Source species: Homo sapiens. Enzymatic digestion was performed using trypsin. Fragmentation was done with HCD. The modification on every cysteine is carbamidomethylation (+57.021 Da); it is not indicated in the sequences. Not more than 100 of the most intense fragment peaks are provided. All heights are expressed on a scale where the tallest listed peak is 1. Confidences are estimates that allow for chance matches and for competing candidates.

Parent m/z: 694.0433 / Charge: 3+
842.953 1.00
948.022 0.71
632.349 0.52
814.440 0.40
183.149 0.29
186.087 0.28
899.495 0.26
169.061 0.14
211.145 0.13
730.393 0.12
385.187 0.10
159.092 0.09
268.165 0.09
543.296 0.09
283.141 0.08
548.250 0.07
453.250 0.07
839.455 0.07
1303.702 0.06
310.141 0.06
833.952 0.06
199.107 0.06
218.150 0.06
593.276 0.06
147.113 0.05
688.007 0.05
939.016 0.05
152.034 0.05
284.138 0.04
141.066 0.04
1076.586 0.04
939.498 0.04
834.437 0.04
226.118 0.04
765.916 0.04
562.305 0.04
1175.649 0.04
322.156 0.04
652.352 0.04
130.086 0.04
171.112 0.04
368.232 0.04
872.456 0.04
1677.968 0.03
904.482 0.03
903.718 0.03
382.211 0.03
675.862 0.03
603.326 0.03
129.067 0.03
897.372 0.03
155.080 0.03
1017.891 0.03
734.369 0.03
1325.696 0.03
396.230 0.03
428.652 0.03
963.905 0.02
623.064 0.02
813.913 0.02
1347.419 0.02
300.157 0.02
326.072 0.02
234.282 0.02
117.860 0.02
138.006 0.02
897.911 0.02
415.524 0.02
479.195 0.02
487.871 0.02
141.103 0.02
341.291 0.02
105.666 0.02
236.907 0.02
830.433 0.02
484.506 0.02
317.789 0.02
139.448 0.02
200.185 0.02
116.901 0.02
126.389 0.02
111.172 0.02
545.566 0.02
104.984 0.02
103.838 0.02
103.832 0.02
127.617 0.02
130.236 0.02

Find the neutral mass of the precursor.
The expression (m/z − 1.00728) × 3 evaluates to 2079.108 Da.

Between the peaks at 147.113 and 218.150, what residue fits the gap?
Taking the difference yields 71.037, in agreement with alanine (A), residue mass 71.037.

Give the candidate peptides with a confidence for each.
1. GQPLGPAGVQVSLRNTGTEAK (0.99)

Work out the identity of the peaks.
y17²⁺ = 842.953, y19²⁺ = 948.022, y19³⁺ = 632.349, y16²⁺ = 814.440, PL-CO internal = 183.149, b2 = 186.087, y18²⁺ = 899.495, b2-NH3 = 169.061, PL internal = 211.145, y14²⁺ = 730.393, PLG internal = 268.165, b3 = 283.141, b5 = 453.250, y12 = 1303.702, y17-H2O²⁺ = 833.952, y2 = 218.150, y1 = 147.113, y19-H2O²⁺ = 939.016, y17-NH3²⁺ = 834.437, QP internal = 226.118, y15²⁺ = 765.916, y11 = 1175.649, y12²⁺ = 652.352, y1-NH3 = 130.086, LG internal = 171.112, b7-H2O = 603.326, AG internal = 129.067, GP internal = 155.080